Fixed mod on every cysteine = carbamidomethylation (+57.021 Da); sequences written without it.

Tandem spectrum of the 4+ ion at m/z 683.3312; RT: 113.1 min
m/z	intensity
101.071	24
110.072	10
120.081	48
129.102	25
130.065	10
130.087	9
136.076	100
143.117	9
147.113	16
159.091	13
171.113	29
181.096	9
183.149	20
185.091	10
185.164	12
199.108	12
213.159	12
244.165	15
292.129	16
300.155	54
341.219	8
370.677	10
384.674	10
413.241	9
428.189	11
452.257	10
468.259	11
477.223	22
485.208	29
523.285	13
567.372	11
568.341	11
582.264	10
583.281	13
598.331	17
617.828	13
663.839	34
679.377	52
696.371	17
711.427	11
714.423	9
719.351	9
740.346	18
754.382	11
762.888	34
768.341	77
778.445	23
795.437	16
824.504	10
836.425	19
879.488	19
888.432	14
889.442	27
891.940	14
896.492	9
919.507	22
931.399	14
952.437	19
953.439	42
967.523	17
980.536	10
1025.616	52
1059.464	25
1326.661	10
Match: [+27.9949]-ARGDGPWYQFPTPEKEFIDHSPK [0.55]
Peak assignments:
101.071	24	immonium Q
110.072	10	immonium H
120.081	48	immonium F
129.102	25	y1-H2O
130.065	10	?
130.087	9	y1-NH3
136.076	100	immonium Y
143.117	9	?
147.113	16	y1
159.091	13	immonium W
171.113	29	int. PT-CO
181.096	9	int. PT-H2O
183.149	20	?
185.091	10	int. SP
185.164	12	?
199.108	12	int. PT
213.159	12	?
244.165	15	y2
292.129	16	int. YQ
300.155	54	?
341.219	8	?
370.677	10	?
384.674	10	b7++
413.241	9	?
428.189	11	b4
452.257	10	?
468.259	11	y4
477.223	22	?
485.208	29	b5
523.285	13	?
567.372	11	?
568.341	11	?
582.264	10	b6
583.281	13	y5
598.331	17	?
617.828	13	?
663.839	34	y11++
679.377	52	?
696.371	17	y6
711.427	11	?
714.423	9	?
719.351	9	?
740.346	18	a7
754.382	11	y13-NH3++
762.888	34	y13++
768.341	77	b7
778.445	23	?
795.437	16	?
824.504	10	?
836.425	19	y14++
879.488	19	?
888.432	14	?
889.442	27	?
891.940	14	y15-NH3++
896.492	9	?
919.507	22	?
931.399	14	b8
952.437	19	?
953.439	42	?
967.523	17	?
980.536	10	?
1025.616	52	?
1059.464	25	b9
1326.661	10	y11

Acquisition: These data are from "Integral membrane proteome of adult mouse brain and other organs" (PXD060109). The sample is from Mus musculus. Experimental condition: genotype: wild type; material: heart; extract: integral membrane fraction (carbonate-extracted); time: adult. Enzymatic digestion was performed using trypsin.